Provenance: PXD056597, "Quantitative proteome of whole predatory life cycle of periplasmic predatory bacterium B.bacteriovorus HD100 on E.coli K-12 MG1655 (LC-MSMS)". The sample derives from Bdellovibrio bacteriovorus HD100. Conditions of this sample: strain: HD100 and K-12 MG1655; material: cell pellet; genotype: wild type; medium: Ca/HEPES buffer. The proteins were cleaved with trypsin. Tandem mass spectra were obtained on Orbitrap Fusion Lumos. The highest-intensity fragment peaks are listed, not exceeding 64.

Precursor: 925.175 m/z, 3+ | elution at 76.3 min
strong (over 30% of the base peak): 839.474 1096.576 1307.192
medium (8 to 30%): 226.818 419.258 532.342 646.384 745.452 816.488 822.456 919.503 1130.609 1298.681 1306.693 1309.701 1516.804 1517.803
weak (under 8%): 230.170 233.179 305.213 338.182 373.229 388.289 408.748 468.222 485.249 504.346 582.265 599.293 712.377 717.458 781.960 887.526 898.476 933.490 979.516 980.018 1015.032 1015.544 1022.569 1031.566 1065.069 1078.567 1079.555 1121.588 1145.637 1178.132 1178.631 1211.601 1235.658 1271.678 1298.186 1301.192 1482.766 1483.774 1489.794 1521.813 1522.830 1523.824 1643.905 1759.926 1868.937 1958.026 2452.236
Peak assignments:
| m/z | ion |
|---|---|
| 338.182 | y2 |
| 485.249 | y3 |
| 599.293 | y4 |
| 712.377 | y5 |
| 898.476 | y7 |
| 1096.576 | y9 |
| 1211.601 | y10 |
| 1643.905 | y11 |
| 822.456 | y11++ |
| 1958.026 | y14 |
| 979.516 | y14++ |
| 1015.032 | y15++ |
| 1121.588 | y17++ |
| 1178.132 | y18++ |
| 419.258 | b1 |
| 532.342 | b2 |
| 646.384 | b3 |
| 745.452 | b4 |
| 816.488 | b5 |
| 887.526 | b6 |
| 1130.609 | b8 |
| 781.960 | b9++ |
| 839.474 | b10++ |
| 1031.566 | b14++ |
| 468.222 | y3-NH3 |
| 582.265 | y4-NH3 |
| 1078.567 | y9-H2O |
| 1079.555 | y9-NH3 |
| 1022.569 | b14-H2O++ |
| 504.346 | a2 |
| 717.458 | a4 |
| 919.503 | prec-NH3+++ |
| 305.213 | intact tag |
| 980.018 | y14++ isotope |
| 1178.631 | y18++ isotope |
First choice: (tmtpro)-NINVAAQDK(tmtpro)DPTSVLNFYR (prob. 99%)
Intensity explained: 62%